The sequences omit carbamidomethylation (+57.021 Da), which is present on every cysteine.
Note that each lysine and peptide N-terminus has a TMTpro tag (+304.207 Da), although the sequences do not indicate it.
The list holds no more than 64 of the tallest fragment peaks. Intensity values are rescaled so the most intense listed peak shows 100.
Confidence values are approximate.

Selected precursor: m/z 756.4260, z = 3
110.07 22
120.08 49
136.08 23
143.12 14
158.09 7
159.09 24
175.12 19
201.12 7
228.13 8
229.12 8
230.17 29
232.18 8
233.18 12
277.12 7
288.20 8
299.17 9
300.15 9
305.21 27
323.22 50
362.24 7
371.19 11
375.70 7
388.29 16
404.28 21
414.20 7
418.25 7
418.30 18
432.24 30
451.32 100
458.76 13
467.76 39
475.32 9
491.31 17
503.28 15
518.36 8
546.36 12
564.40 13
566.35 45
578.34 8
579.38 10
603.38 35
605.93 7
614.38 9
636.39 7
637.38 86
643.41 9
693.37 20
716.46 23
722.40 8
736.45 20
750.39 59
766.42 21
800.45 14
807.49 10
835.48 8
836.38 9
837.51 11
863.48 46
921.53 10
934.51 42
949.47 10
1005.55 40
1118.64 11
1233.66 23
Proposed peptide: SVSDGIAALDLNAVAN(deam)K
Conf.: almost certain, 99%
Molecular formula: C86[13C]14H169N21[15N]4O33
Precursor mass error: -4.6 ppm
Explained intensity: 50%
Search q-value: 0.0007
Organism: Homo sapiens
Residues the ladder does not order: S1-V2
Assignments:
  451.32 y(1)+ +K
  566.35 y(2)+ +N(deam)
  637.38 y(3)+ +A
  736.45 y(4)+ +V
  807.49 y(5)+ +A
  921.53 y(6)+ +N
  491.31 b(2)+ +SV
  578.34 b(3)+ +S
  693.37 b(4)+ +D
  750.39 b(5)+ +G
  863.48 b(6)+ +I
  934.51 b(7)+ +A
  1005.55 b(8)+ +A
  1118.64 b(9)+ +L
  1233.66 b(10)+ +D
  722.40 a(5)+
  835.48 a(6)+
  201.12 int(LD-CO)
  228.13 int(LN)
  229.12 int(LD)
  299.17 int(LNA)
  300.15 int(ALD)
  371.19 int(AALD)
  414.20 int(DLNA)
  305.21 tag ion

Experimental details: In terms of species, the sample is from Homo sapiens. Enzyme used for proteolysis: trypsin. Measured on Orbitrap Exploris 480 (HCD).